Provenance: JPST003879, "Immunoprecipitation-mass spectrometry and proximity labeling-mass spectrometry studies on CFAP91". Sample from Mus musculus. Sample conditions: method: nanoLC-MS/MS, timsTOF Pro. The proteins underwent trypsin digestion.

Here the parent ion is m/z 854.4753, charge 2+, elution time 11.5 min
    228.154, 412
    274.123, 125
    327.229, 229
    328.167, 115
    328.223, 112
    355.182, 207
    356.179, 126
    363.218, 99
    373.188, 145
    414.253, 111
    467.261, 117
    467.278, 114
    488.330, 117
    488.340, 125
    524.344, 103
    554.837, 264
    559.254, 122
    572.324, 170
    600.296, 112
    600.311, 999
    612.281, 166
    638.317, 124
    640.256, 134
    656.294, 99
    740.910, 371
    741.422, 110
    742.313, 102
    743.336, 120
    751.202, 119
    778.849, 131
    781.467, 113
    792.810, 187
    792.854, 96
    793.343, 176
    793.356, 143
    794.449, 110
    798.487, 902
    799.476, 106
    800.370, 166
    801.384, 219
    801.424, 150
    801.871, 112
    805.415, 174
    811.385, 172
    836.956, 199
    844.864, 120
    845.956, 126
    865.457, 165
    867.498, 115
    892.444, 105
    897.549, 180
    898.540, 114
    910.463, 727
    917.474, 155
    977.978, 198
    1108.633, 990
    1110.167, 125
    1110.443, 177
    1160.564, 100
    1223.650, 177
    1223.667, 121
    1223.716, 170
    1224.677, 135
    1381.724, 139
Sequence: (+57.02)-VAVSADPNVPNVIVTR
Estimated confidence: 0.35
Labelled peaks:
467.261	b5-H2O
554.837	y10²⁺
600.296	b6
740.910	y14²⁺
781.467	y7-NH3
798.487	y7
811.385	b8
845.956	precursor-NH3²⁺
892.444	b9-H2O
897.549	y8
910.463	b9
1108.633	y10
1223.667	y11
1224.677	y11 M+1
1381.724	y13